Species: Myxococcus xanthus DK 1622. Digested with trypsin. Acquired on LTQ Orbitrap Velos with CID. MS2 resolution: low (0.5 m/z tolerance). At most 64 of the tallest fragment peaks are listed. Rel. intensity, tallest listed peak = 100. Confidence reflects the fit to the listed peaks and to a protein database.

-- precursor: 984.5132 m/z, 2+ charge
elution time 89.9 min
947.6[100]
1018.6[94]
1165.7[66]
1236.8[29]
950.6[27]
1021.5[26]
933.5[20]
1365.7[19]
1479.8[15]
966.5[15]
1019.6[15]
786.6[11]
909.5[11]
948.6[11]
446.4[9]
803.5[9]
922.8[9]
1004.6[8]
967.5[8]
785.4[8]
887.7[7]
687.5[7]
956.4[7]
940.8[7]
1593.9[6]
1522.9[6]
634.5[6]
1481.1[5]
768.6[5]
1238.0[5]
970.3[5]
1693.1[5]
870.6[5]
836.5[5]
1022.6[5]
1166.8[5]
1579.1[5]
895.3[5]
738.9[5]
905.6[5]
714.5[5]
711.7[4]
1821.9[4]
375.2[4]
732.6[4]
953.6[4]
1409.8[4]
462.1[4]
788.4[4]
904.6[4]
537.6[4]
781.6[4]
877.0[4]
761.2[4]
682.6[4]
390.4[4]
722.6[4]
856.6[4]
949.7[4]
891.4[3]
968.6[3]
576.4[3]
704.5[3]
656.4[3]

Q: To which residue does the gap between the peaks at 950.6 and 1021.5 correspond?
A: A residue mass of 71.0, that of alanine (A), matches the observed gap of 70.9.

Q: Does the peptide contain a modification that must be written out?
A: No, none to report.

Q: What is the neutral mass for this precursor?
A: First m/z − 1.00728, then × 2: 1967.012 Da.

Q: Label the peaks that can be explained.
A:
446.4  y4
722.6  y6 +YL
947.6  y8 +PQ
1018.6  y9 +A
1165.7  y10 +F
1236.8  y11 +A
1365.7  y12 +E
1479.8  y13 +N
1579.1  y14 +V
390.4  b3 +LFE
803.5  b7
950.6  b8 +F
1021.5  b9 +A
1409.8  b12 +PQY
1522.9  b13 +L
1593.9  b14 +A
1693.1  b15 +V
1821.9  b16 +E
714.5  b6-H2O
785.4  b7-H2O
786.6  b7-NH3
933.5  b8-NH3
1004.6  b9-NH3
948.6  y8 13C
1019.6  y9 13C
1022.6  b9 13C
1166.8  y10 13C
1238.0  y11 13C

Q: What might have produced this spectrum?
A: LFEVNEAFAPQYLAVEK
Confidence: 99%

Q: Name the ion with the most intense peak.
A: m/z 947.6 is labelled y8, which refers to the last 8 residues (PQYLAVEK), charge 1+.

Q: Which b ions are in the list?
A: b3, b7, b8, b9, b12, b13, b14, b15 and b16.